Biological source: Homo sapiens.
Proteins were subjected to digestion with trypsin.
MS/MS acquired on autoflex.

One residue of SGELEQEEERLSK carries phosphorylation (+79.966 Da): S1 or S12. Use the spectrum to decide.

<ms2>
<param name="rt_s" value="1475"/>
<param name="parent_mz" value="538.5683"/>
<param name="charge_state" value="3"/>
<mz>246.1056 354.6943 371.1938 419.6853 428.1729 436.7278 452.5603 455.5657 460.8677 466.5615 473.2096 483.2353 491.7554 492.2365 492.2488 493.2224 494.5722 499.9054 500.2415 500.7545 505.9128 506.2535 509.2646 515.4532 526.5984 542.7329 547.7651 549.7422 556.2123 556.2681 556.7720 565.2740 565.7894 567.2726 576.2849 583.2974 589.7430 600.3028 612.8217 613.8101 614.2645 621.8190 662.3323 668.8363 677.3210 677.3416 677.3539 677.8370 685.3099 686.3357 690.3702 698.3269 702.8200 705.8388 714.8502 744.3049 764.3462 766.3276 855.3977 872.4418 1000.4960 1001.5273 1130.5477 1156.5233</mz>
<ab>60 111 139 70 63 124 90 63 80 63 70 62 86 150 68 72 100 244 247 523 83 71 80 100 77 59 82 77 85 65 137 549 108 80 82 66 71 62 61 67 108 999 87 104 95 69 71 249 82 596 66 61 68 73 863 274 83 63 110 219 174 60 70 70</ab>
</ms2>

The fragment evidence, y8^2+ at 549.7422, y4 at 583.2974 and y9^2+ at 614.2645, agrees with S12 but not with S1. S12 carries the modification: SGELEQEEERLS[Phospho]K.

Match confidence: secure, 99%
Assigned peaks: 583.2974 = y4; 549.7422 = y8^2+; 614.2645 = y9^2+; 872.4418 = y7-98; 436.7278 = y7-98^2+; 1000.4960 = y8-98; 500.7545 = y8-98^2+; 565.2740 = y9-98^2+; 621.8190 = y10-98^2+; 686.3357 = y11-98^2+; 714.8502 = y12-98^2+; 685.3099 = b12-98^2+; 246.1056 = a3; 505.9128 = prec-98^3+; 371.1938 = internal-LEQ